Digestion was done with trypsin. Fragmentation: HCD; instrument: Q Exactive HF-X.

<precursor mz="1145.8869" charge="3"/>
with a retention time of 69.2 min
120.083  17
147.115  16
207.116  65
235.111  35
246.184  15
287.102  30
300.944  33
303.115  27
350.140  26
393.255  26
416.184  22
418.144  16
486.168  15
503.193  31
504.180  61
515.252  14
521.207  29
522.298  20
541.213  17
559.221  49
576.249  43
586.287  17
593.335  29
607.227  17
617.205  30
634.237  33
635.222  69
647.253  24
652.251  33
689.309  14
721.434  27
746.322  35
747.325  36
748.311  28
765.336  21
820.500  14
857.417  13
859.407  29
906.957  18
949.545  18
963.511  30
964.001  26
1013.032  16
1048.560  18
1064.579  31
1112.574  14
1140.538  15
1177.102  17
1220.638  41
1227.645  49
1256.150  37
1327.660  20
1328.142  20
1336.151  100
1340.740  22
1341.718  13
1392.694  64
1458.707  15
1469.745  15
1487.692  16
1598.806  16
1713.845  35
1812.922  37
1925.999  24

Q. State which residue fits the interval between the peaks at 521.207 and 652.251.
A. The gap equals 131.044 and corresponds to methionine (M), which has a residue mass of 131.040.

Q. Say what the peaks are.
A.
120.083 → F immonium
147.115 → y1
207.116 → a2
235.111 → b2
246.184 → y2
287.102 → internal DNG
303.115 → internal NGM
350.140 → b3
393.255 → y3
416.184 → internal ASEQ
418.144 → internal DNGM
503.193 → b5-H2O
504.180 → b5-NH3
521.207 → b5
522.298 → y4
593.335 → y5
634.237 → b6-H2O
635.222 → b6-NH3
652.251 → b6
721.434 → y6
747.325 → b7-H2O
748.311 → b7-NH3
765.336 → b7
820.500 → y7
857.417 → y14^2
906.957 → y15^2
949.545 → y8
963.511 → y16^2
1013.032 → y17^2
1048.560 → y18^2
1064.579 → y9
1112.574 → y19^2
1177.102 → y20^2
1220.638 → y21^2
1227.645 → y10
1256.150 → y22^2
1327.660 → y23-NH3^2
1336.151 → y23^2
1340.740 → y11
1392.694 → y24^2
1469.745 → y12
1598.806 → y13
1713.845 → y14
1812.922 → y15
1925.999 → y16

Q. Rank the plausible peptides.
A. SFDNGMIC(+57.02)ASEQAVIVDEEIYDEVKAEFVK, 0.99

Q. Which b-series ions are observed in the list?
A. b2, b3, b5, b6 and b7.